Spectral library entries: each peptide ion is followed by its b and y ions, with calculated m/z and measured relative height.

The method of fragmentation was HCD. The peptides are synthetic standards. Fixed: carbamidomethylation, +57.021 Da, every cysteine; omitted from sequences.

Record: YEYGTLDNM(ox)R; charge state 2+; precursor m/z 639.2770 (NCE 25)
175.119 2 y1
293.113 100 b2
322.154 1 y2
332.658 1 y5 2+
383.182 3 y6 2+
411.692 1 y7 2+
436.197 10 y3
456.177 10 b3
493.224 49 y8 2+
513.198 3 b4
551.224 25 y4
557.745 3 y9 2+
614.246 3 b5
664.308 25 y5
727.330 1 b6
765.356 15 y6
822.377 47 y7
842.357 1 b7
956.400 1 b8
985.441 68 y8
1103.435 1 b9
1114.483 5 y9

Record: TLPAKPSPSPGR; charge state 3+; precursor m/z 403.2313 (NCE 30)
165.100 2 y3 2+
175.119 3 y1
215.139 24 b2
232.140 3 y2
257.143 6 y5 2+
329.193 14 y3
349.185 7 y7 2+
413.233 29 y8 2+
416.225 4 y4
440.250 1 b9 2+
448.751 7 y9 2+
488.777 2 b10 2+
497.277 90 y10 2+
513.278 11 y5
553.819 1 y11 2+
600.310 5 y6
697.363 100 y7
825.458 3 y8
896.495 2 y9

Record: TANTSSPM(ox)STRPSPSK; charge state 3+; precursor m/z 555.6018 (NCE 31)
147.113 14 y1
173.092 56 b2
287.135 8 b3
515.282 8 y5
552.279 83 y10 2+
595.795 48 y11 2+
639.311 81 y12 2+
689.835 54 y13 2+
746.857 100 y14 2+
782.375 11 y15 2+
1103.551 12 y10

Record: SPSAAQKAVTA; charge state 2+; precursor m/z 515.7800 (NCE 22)
185.092 17 b2
191.103 85 y2
272.124 7 b3
290.171 5 y3
343.161 11 b4
344.703 2 y7 2+
361.208 1 y4
371.198 10 b8 2+
414.198 13 b5
420.732 20 b9 2+
423.738 10 y9 2+
471.256 66 b10 2+
472.264 23 y10 2+
489.303 8 y5
542.257 10 b6
617.362 17 y6
670.352 5 b7
688.399 28 y7
741.389 17 b8
759.436 12 y8
840.457 100 b9
846.468 25 y9
941.505 3 b10

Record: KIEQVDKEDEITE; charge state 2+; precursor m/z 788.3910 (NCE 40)
148.060 65 y1
242.186 22 b2
249.108 100 y2
362.192 2 y3
371.229 17 b3
421.243 1 b7 2+
485.764 5 b8 2+
499.287 10 b4
543.277 14 b9 2+
598.356 17 b5
607.799 4 b10 2+
664.341 1 b11 2+
713.383 32 b6
841.478 7 b7
863.399 1 y7
970.520 4 b8
978.426 1 y8
1077.495 1 y9
1085.547 6 b9
1214.590 3 b10